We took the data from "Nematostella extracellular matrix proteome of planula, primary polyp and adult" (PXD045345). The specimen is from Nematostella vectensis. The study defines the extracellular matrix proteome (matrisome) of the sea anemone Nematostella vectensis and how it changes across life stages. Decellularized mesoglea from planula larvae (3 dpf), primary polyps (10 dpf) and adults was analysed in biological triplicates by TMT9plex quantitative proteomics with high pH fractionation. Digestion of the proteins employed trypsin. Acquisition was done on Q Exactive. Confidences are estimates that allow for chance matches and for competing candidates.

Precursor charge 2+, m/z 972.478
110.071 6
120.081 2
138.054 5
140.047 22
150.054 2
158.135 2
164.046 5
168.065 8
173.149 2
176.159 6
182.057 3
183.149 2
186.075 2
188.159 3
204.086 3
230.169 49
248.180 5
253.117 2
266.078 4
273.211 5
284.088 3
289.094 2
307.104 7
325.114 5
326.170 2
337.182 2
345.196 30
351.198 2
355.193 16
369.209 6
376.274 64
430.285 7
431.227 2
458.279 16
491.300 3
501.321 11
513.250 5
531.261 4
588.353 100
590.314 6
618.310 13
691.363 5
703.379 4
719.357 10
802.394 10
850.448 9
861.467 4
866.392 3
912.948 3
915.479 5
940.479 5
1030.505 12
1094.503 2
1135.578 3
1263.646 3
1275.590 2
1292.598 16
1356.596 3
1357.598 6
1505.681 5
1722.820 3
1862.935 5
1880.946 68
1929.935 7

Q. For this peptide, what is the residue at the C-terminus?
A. Lysine, written K.

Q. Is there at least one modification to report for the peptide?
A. Yes, it bears a TMT 6/10/11-plex tag on the N-terminus, carbamidomethylation on C3, oxidation on M5 and a TMT 6/10/11-plex tag on K12.

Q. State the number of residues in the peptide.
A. A total of 12 residues.

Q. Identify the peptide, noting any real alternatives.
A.
#1 [TMT6plex]-DLC[Carbamidomethyl]TM[Oxidation]IDFDPDK[TMT6plex]	99%

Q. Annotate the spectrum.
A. 120.081 = immonium F, 230.169 = tag ion, 345.196 = b1, 376.274 = y1, 430.285 = a2, 458.279 = b2, 491.300 = y2, 588.353 = y3, 590.314 = a3, 618.310 = b3, 691.363 = a4, 703.379 = y4, 719.357 = b4, 802.394 = b5-CH4SO, 850.448 = y5, 866.392 = b5, 915.479 = b6-CH4SO, 940.479 = precursor-CH4SO++, 1030.505 = b7-CH4SO, 1094.503 = b7, 1292.598 = b9-CH4SO, 1356.596 = b9

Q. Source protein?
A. Uncharacterized protein (NEMVEDRAFT_v1g70058, A7S7J4), residues 124 to 135 (other genes whose proteins hold it: 4).